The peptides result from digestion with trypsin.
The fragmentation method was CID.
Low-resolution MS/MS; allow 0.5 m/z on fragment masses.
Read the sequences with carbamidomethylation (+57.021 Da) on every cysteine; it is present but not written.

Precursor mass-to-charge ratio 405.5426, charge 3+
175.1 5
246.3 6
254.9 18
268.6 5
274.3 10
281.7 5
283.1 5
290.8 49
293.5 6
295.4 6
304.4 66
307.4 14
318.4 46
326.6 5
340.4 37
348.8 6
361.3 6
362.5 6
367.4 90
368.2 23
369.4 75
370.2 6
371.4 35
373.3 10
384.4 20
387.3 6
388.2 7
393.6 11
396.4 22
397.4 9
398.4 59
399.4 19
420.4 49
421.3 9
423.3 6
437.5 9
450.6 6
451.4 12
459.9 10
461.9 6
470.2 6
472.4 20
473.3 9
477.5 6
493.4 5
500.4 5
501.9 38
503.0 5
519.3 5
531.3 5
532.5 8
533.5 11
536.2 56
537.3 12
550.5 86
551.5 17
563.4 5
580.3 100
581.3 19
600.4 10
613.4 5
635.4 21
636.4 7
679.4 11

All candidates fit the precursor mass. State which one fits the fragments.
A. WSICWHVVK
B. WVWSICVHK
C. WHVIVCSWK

Answer C: WHVIVCSWK. Counting the matched b and y ions gives 3 for A, 1 for B and 12 for C.

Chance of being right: 0.95
What each peak is:
ion	m/z
y3 +SWK	420.4
y4 +C	580.3
y4(2+)	290.8
y5 +V	679.4
y5(2+)	340.4
b3 +WHV	423.3
b4 +I	536.2
b4(2+)	268.6
b5 +V	635.4
b5(2+)	318.4
b6(2+) +C	398.4
y3 13C	421.3
b4 13C	537.3
y4 13C	581.3
b5 13C	636.4